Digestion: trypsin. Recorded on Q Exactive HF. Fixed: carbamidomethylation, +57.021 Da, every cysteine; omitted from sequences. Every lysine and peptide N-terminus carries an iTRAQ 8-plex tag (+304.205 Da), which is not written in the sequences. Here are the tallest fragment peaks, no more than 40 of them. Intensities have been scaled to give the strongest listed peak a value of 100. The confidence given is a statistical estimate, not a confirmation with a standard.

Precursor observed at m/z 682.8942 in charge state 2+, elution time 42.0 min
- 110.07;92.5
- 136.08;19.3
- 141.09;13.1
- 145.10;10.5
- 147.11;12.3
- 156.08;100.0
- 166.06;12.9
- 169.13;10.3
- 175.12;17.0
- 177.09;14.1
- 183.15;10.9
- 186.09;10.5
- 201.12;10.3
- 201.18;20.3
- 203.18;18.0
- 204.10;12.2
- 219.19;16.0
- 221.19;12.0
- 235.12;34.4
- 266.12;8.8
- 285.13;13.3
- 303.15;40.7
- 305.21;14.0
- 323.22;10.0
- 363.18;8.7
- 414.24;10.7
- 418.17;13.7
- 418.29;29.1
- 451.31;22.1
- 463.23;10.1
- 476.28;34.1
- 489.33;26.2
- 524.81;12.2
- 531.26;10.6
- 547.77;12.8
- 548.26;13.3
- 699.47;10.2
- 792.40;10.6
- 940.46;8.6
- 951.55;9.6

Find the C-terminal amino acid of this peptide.
The residue is glycine (G).

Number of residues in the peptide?
10 amino acid residues.

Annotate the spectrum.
[(110.07, "immonium H"), (186.09, "y2-H2O"), (204.10, "y2"), (414.24, "y4"), (418.29, "b1"), (463.23, "int PLHD"), (476.28, "b6²⁺"), (489.33, "b2"), (524.81, "b7²⁺"), (699.47, "b4"), (951.55, "b6")]

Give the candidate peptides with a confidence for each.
{"LAPLHDPLQG": "confident"}

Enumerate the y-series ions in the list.
y2 and y4.